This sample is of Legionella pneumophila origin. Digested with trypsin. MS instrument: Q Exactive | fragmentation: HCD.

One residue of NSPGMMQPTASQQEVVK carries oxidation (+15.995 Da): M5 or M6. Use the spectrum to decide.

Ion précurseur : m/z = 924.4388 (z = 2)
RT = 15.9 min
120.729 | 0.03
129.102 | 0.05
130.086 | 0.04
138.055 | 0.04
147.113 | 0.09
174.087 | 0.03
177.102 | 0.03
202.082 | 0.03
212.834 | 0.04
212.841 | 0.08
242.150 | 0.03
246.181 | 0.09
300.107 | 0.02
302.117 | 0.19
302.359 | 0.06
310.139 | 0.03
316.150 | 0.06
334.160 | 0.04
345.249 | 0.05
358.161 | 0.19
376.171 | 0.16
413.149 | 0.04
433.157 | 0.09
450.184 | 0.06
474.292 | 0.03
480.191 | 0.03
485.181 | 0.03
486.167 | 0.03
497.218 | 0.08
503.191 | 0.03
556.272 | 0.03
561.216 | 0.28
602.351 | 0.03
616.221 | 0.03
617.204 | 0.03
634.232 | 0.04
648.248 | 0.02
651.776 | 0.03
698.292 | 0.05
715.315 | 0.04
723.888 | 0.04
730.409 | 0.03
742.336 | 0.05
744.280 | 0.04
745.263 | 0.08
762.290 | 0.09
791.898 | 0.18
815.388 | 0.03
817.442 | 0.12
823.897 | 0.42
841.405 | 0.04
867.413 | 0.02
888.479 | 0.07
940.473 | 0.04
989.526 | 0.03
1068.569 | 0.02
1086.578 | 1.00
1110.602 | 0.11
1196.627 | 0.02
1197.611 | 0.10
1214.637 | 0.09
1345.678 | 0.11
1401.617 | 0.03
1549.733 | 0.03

The site that agrees with b5+ at 503.191 and y12+ at 1345.678 is M5 and not M6. The peptide is NSPGM[+15.9949]MQPTASQQEVVK, with the modification on M5.

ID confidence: confident, 99%
Annotated peaks: 129.102 is y1-H2O+ | 130.086 is y1-NH3+ | 147.113 is y1+ | 174.087 is a2+ | 202.082 is b2+ | 246.181 is y2+ | 302.117 is internal-PGM[+15.9949] | 345.249 is y3+ | 433.157 is internal-PGM[+15.9949]M | 474.292 is y4+ | 485.181 is b5-H2O+ | 486.167 is b5-NH3+ | 503.191 is b5+ | 561.216 is internal-PGM[+15.9949]MQ | 602.351 is y5+ | 616.221 is b6-H2O+ | 617.204 is b6-NH3+ | 634.232 is b6+ | 698.292 is b7-CH4SO+ | 730.409 is y6+ | 744.280 is b7-H2O+ | 745.263 is b7-NH3+ | 762.290 is b7+ | 791.898 is y15-CH4SO++ | 815.388 is y15-NH3++ | 817.442 is y7+ | 823.897 is y15++ | 867.413 is y16++ | 888.479 is y8+ | 989.526 is y9+ | 1068.569 is y10-H2O+ | 1086.578 is y10+ | 1196.627 is y11-H2O+ | 1197.611 is y11-NH3+ | 1214.637 is y11+ | 1345.678 is y12+ | 1549.733 is y14+